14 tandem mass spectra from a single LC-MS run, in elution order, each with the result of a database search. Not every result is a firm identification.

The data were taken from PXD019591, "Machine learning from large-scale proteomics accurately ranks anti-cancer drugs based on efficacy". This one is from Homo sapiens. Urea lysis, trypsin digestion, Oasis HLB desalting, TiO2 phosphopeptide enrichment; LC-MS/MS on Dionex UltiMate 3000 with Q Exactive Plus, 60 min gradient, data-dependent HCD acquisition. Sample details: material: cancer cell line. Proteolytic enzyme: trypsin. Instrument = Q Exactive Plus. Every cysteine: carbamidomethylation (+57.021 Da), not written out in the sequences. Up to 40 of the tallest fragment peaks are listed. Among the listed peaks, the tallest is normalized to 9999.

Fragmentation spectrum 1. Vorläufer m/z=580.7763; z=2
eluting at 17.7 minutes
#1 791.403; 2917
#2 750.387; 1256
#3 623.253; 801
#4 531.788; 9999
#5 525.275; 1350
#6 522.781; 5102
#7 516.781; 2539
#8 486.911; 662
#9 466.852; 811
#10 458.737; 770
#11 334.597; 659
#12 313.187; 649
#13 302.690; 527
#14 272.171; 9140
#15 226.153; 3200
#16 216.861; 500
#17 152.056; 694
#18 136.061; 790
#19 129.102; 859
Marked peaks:
  226.153 b_2
  272.171 y_2
  313.187 b_3
  525.275 y_5-H3PO4
  531.788 precursor-H3PO4²⁺
  623.253 y_5
  750.387 y_7-H3PO4
  791.403 b_8-H3PO4
Interpretation: KPSPQPSS[Phospho]PR
Probability correct: 0.90

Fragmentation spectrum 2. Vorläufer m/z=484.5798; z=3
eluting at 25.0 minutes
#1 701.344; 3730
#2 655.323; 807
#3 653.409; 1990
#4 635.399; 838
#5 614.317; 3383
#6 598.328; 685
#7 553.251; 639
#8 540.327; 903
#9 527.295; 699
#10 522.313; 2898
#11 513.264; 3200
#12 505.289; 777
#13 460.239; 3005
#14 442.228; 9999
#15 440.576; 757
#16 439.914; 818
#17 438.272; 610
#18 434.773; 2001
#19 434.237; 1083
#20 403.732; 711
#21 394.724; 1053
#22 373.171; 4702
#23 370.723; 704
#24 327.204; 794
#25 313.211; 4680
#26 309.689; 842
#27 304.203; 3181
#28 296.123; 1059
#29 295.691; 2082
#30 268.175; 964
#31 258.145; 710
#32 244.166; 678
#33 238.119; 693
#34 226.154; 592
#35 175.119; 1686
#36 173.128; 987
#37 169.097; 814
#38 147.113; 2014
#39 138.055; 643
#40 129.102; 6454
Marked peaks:
  129.102 y_1-H2O
  147.113 y_1
  169.097 internal PA
  258.145 y_2-H2O
  268.175 b_2-NH3
  327.204 b_6²⁺
  370.723 b_7²⁺
  442.228 y_4-H3PO4
  505.289 b_10²⁺
  513.264 y_5-H3PO4
  522.313 b_5-H2O
  540.327 b_5
  614.317 y_6-H3PO4
  635.399 b_6-H2O
  653.409 b_6
  701.344 y_7-H3PO4
Interpretation: KRPASLSTAPS[Phospho]EK
Probability correct: 0.90
Other candidates: KRPASLST[Phospho]APSEK (0.10)
Localization is not certain.

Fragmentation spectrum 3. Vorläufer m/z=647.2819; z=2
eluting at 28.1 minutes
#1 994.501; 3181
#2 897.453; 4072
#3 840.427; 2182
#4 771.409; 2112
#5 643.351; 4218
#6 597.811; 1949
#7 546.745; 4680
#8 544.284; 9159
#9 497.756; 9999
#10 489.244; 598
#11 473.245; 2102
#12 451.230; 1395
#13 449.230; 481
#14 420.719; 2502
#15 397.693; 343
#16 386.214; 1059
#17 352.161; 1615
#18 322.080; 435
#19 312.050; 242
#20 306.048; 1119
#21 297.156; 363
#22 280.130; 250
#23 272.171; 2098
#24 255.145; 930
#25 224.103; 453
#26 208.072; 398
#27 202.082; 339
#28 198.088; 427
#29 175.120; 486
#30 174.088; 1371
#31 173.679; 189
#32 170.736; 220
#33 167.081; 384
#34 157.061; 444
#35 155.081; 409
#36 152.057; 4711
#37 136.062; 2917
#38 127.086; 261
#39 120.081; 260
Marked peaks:
  127.086 internal PG-CO
  155.081 internal PG
  174.088 a_2
  175.120 y_1
  202.082 b_2
  255.145 y_2-NH3
  272.171 y_2
  322.080 internal PGS[Phospho]
  386.214 y_3
  420.719 y_8-H3PO4²⁺
  449.230 y_9-H3PO4²⁺
  473.245 y_4
  497.756 y_10-H3PO4²⁺
  544.284 y_5
  546.745 y_10²⁺
  643.351 y_6
  771.409 y_7
  840.427 y_8-H3PO4
  897.453 y_9-H3PO4
  994.501 y_10-H3PO4
Interpretation: NSPGS[Phospho]QVASNPR
Probability correct: 0.99

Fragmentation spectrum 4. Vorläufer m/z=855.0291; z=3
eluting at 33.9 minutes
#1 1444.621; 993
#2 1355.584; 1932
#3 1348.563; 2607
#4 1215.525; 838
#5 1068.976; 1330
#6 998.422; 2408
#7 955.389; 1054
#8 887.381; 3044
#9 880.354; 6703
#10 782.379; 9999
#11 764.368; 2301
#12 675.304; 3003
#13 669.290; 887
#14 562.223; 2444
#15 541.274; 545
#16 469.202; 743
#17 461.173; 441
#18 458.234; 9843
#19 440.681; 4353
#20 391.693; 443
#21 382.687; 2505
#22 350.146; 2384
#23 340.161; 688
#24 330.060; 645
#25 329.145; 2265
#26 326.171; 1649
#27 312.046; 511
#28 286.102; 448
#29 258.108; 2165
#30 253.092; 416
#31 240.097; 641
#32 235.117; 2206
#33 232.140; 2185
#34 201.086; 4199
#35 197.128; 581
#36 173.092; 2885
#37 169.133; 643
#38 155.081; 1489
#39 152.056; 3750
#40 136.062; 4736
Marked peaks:
  155.081 internal PG
  169.133 internal PV-CO
  173.092 a_2
  197.128 internal PV
  201.086 b_2
  232.140 y_2
  235.117 internal PH
  240.097 internal EQ-H2O
  253.092 internal HD
  258.108 internal EQ
  326.171 internal PVE
  329.145 b_3
  340.161 internal PNQ
  350.146 internal PHD
  391.693 y_8-H3PO4²⁺
  440.681 y_8²⁺
  458.234 y_4
  469.202 internal PNQE
  541.274 y_5-H3PO4
  562.223 internal PHDPD
  675.304 internal PVEPHD
  782.379 y_8-H3PO4
  880.354 y_8
  955.389 y_17²⁺
  1068.976 y_20-H3PO4²⁺
  1215.525 b_11
Interpretation: AEQPVEPHDPDPNQEPGST[Phospho]PEGR
Probability correct: 0.85
Other candidates: AEQPVEPHDPDPNQEPGS[Phospho]TPEGR (0.05)
Localization is not certain.

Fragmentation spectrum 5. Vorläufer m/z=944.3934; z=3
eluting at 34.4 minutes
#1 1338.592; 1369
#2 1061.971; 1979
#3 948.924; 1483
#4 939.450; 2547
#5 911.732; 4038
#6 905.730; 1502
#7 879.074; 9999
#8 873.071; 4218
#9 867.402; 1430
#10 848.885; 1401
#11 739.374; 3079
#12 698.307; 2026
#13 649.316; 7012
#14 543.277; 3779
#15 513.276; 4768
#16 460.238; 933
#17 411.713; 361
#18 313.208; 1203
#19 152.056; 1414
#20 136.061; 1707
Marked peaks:
  313.208 b_2
  411.713 b_7²⁺
  460.238 b_8²⁺
  513.276 y_5
  543.277 b_10-H3PO4²⁺
  649.316 b_12-H3PO4²⁺
  698.307 b_12²⁺
  739.374 y_7
  911.732 precursor-H3PO4³⁺
  939.450 y_9
  1338.592 y_14-H3PO4
Interpretation: RREEGPPPPS[Phospho]PDGASS[Phospho]DAEPEPPSGR
Probability correct: 0.50
Other candidates: RREEGPPPPS[Phospho]PDGAS[Phospho]SDAEPEPPSGR (0.40)
Localization is not certain.

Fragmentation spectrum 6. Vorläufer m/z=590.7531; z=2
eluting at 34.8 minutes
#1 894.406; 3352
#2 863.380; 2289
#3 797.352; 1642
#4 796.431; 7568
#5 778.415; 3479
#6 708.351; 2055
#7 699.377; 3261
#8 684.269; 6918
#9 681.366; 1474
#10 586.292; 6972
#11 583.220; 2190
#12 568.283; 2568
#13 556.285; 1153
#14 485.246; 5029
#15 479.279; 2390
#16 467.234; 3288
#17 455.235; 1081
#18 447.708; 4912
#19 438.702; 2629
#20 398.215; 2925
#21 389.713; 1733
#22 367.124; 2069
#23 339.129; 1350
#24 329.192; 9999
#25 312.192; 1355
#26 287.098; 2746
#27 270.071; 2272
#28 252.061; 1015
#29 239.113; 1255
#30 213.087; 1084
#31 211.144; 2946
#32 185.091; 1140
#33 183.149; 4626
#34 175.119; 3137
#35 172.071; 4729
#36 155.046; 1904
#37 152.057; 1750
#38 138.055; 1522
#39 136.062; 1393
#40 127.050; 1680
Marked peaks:
  155.046 b_2-NH3
  172.071 b_2
  175.119 y_1
  183.149 internal PL-CO
  185.091 internal DP-CO
  211.144 internal PL
  213.087 internal DP
  270.071 b_3-NH3
  287.098 b_3
  312.192 internal PLT
  329.192 y_3
  367.124 b_4-NH3
  398.215 y_4-H3PO4
  438.702 y_8-H2O²⁺
  447.708 y_8²⁺
  485.246 y_5-H3PO4
  583.220 y_5
  586.292 y_6-H3PO4
  684.269 y_6
  699.377 y_7-H3PO4
  796.431 y_8-H3PO4
  797.352 y_7
  894.406 y_8
Interpretation: GNDPLTSS[Phospho]PGR
Probability correct: 0.98

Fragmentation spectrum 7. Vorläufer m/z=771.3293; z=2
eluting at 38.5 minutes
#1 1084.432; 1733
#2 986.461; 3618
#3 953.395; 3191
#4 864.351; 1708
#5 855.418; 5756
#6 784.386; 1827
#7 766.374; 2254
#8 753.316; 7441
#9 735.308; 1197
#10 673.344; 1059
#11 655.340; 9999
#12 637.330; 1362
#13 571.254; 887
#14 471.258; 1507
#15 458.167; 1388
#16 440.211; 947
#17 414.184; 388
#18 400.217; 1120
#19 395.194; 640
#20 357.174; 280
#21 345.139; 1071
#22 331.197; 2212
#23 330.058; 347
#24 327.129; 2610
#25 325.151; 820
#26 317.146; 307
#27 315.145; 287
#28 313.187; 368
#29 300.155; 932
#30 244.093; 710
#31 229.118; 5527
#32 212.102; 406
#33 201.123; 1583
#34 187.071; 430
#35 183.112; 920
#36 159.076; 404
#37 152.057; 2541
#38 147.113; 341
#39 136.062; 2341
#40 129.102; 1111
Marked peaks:
  129.102 y_1-H2O
  147.113 y_1
  159.076 internal GT
  187.071 internal DA
  201.123 a_2
  229.118 b_2
  244.093 internal DAG
  300.155 b_3
  313.187 y_3-H2O
  331.197 y_3
  345.139 internal DAGT
  357.174 b_4
  400.217 y_4-H3PO4
  440.211 b_5-H2O
  471.258 y_5-H3PO4
  571.254 b_6-H2O
  655.340 y_7-H3PO4
  735.308 y_7-H2O
  753.316 y_7
  784.386 y_8-H3PO4
  855.418 y_9-H3PO4
  864.351 y_8-H2O
  953.395 y_9
  986.461 y_10-H3PO4
  1084.432 y_10
Interpretation: IDAGTMAEPSAS[Phospho]PSK
Probability correct: 0.98

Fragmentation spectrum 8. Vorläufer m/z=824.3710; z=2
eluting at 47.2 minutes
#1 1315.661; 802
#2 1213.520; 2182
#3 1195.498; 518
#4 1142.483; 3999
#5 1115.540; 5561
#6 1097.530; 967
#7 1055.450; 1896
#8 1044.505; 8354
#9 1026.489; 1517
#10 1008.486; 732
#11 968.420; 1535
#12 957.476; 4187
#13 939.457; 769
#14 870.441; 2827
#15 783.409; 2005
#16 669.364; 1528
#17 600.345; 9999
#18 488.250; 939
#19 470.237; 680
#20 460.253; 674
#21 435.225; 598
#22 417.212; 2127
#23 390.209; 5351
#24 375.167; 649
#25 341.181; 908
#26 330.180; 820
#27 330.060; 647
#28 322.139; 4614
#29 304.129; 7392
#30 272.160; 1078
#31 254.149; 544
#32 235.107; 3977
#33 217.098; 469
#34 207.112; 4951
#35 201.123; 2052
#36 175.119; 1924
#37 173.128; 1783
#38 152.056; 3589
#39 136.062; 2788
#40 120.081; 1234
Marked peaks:
  120.081 F immonium
  173.128 internal SL-CO
  175.119 y_1
  201.123 internal SL
  207.112 a_2
  217.098 b_2-H2O
  235.107 b_2
  254.149 internal SLA-H2O
  272.160 internal SLA
  304.129 b_3-H2O
  322.139 b_3
  390.209 y_3
  417.212 b_4-H2O
  435.225 b_4
  488.250 b_5-H2O
  600.345 y_5
  669.364 y_6-H3PO4
  783.409 y_7-H3PO4
  870.441 y_8-H3PO4
  957.476 y_9-H3PO4
  968.420 y_8
  1044.505 y_10-H3PO4
  1055.450 y_9
  1115.540 y_11-H3PO4
  1142.483 y_10
  1195.498 y_11-H2O
  1213.520 y_11
  1315.661 y_13-H3PO4
Interpretation: SFSLASSSNS[Phospho]PISQR
Probability correct: 0.99

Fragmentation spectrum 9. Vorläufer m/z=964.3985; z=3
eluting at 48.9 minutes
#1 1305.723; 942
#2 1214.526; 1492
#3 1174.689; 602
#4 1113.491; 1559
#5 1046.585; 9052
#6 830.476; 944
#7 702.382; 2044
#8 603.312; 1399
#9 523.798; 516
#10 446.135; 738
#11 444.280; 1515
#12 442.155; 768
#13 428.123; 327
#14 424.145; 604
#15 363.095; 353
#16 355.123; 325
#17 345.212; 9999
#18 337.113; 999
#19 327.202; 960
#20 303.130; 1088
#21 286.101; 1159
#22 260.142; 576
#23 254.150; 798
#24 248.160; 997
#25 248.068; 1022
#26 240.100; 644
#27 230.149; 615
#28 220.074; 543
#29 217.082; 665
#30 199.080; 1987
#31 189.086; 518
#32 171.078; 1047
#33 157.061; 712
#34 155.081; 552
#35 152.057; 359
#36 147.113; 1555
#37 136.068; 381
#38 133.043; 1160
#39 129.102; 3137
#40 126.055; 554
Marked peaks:
  129.102 y_1-H2O
  133.043 C(cam) immonium
  147.113 y_1
  155.081 internal PG
  189.086 a_2
  217.082 b_2
  220.074 internal SC-CO
  230.149 y_2-H2O
  248.068 internal SC
  248.160 y_2
  254.150 internal PGV
  260.142 internal MK
  286.101 b_3-H2O
  303.130 internal STN
  327.202 y_3-H2O
  345.212 y_3
  363.095 internal CSD
  444.280 y_4
  446.135 b_4-H2O
  523.798 y_10²⁺
  603.312 internal PGVSYV
  1046.585 y_10
  1113.491 y_19²⁺
  1174.689 y_11
  1214.526 y_21²⁺
  1305.723 y_12
Interpretation: ESSCSDSTNEY[Phospho]MDMKPGVSYVVPTK
Probability correct: 0.70
Other candidates: ESSCSDS[Phospho]TNEYMDMKPGVSYVVPTK (0.10); ESSCSDST[Phospho]NEYMDMKPGVSYVVPTK (0.05)
Localization is not certain.

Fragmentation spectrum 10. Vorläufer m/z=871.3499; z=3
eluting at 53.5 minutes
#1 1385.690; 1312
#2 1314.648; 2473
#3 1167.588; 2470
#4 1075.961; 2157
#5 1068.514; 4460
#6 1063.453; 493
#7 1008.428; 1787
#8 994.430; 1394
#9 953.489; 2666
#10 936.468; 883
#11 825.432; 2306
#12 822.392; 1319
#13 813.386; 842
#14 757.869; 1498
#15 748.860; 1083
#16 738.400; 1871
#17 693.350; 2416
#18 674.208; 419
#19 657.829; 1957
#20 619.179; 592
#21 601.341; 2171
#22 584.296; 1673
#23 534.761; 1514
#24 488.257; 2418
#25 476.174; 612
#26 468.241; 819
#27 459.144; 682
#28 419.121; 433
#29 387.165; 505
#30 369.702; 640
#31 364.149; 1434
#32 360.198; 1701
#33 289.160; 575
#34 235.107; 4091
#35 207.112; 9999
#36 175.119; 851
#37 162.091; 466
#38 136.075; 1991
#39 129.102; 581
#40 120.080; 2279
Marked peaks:
  120.080 F immonium
  136.075 Y immonium
  175.119 y_1
  207.112 a_2
  235.107 b_2
  289.160 y_2
  360.198 y_3
  364.149 b_3
  369.702 y_6²⁺
  419.121 internal CEE
  468.241 y_8-H2O²⁺
  488.257 y_4
  534.761 y_9²⁺
  584.296 y_10²⁺
  601.341 y_5
  657.829 y_11²⁺
  693.350 y_12²⁺
  738.400 y_6
  748.860 y_13-H2O²⁺
  757.869 y_13²⁺
  813.386 y_14-H2O²⁺
  822.392 y_14²⁺
  825.432 y_7
  936.468 y_8-NH3
  953.489 y_8
  994.430 y_17-H3PO4²⁺
  1068.514 y_9
  1075.961 y_18-H3PO4²⁺
  1167.588 y_10
  1314.648 y_11
  1385.690 y_12
Interpretation: SFEYS[Phospho]DCEEAFVDQSHLQANR
Probability correct: 0.99

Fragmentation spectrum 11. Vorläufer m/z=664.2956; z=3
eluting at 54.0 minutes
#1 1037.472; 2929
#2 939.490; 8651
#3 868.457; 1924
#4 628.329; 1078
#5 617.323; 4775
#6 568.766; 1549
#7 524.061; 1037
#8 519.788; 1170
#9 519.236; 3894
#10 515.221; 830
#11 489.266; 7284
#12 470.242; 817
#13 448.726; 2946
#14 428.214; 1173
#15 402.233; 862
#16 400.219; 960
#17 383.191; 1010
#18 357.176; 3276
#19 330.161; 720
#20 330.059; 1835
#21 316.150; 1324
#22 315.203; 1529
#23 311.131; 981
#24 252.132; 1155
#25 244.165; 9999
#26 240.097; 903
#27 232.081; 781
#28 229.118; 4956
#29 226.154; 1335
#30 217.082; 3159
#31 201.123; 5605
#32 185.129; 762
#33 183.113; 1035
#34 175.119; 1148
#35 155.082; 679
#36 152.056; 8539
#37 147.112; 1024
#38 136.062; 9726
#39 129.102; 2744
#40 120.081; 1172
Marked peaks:
  129.102 y_1-H2O
  147.112 y_1
  185.129 internal AL
  201.123 a_2
  217.082 internal SE
  226.154 y_2-H2O
  229.118 b_2
  244.165 y_2
  315.203 y_3
  316.150 internal SEV
  357.176 b_3
  400.219 y_8-H3PO4²⁺
  402.233 y_4
  428.214 b_4
  489.266 y_5
  519.236 y_10-H3PO4²⁺
  568.766 y_11-H3PO4²⁺
  617.323 y_6
  628.329 b_6
  1037.472 y_10-H3PO4
Interpretation: VEQALSEVAS[Phospho]S[Phospho]LQSSAPK
Probability correct: 0.99

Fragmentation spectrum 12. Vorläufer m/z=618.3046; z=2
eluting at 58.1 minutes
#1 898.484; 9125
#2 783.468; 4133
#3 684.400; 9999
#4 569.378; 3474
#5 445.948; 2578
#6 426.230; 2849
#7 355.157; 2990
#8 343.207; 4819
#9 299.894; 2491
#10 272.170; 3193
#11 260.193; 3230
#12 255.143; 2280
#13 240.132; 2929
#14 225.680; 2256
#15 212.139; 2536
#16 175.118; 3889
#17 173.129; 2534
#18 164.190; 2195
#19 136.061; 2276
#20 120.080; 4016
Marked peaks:
  175.118 y_1
  240.132 b_3-H3PO4
  255.143 y_2-NH3
  272.170 y_2
  343.207 y_3
  355.157 b_4-H3PO4
  569.378 y_5
  684.400 y_6
  783.468 y_7
Interpretation: AS[Phospho]VDVDLLAPR
Probability correct: 0.99

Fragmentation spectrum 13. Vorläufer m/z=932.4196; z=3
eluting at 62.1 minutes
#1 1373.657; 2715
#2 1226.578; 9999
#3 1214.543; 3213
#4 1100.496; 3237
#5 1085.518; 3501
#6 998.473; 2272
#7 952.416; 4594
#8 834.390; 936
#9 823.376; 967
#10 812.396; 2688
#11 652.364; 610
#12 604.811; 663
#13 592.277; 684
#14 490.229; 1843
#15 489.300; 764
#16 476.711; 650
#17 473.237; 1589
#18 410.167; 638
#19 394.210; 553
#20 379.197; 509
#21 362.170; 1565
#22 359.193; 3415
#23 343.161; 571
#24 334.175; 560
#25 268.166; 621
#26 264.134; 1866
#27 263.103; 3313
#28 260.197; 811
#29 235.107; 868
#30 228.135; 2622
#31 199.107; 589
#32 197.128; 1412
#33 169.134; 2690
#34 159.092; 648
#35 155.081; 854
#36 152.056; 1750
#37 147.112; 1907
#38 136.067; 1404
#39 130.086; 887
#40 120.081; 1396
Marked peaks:
  130.086 y_1-NH3
  147.112 y_1
  159.092 W immonium
  169.134 a_2
  197.128 b_2
  260.197 y_2
  268.166 internal PVA
  489.300 y_4
  652.364 y_5
  812.396 y_6
  823.376 b_8
  952.416 b_9
  998.473 y_7
  1085.518 y_8
  1214.543 y_9
Interpretation: VPS[Phospho]PPPPAEMSSGPVAESWCYTQIK
Probability correct: 0.85
Other candidates: none of these (0.15)

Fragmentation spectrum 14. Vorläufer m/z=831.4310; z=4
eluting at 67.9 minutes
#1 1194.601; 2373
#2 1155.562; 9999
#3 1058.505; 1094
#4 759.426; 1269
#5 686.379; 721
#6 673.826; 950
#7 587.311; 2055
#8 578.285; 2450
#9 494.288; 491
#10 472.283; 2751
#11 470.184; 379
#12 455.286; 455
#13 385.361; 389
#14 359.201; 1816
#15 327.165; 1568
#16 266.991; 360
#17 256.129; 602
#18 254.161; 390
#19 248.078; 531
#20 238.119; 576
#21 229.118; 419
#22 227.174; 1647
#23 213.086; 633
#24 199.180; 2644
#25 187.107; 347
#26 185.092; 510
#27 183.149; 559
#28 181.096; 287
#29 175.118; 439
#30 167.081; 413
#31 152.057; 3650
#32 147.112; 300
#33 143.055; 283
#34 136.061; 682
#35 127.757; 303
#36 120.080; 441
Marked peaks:
  167.081 internal PS-H2O
  175.118 y_1
  185.092 internal PS
  199.180 internal IL-CO
  213.086 internal PD
  227.174 internal IL
  229.118 internal EV
  238.119 internal PSA-H2O
  254.161 b_2
  256.129 internal PSA
  327.165 internal PSAA
  359.201 y_3
  470.184 internal PDEGA
  472.283 y_4
  578.285 y_11²⁺
  587.311 y_5
  673.826 b_12²⁺
  686.379 y_6
  759.426 b_15-H3PO4²⁺
  1058.505 y_10
  1155.562 y_11
Interpretation: RPLS[Phospho]ASLGQLNEVGLPSAAILPDEGAVDLPSR
Probability correct: 0.45
Other candidates: RPLSAS[Phospho]LGQLNEVGLPSAAILPDEGAVDLPSR (0.40)
Localization is not certain.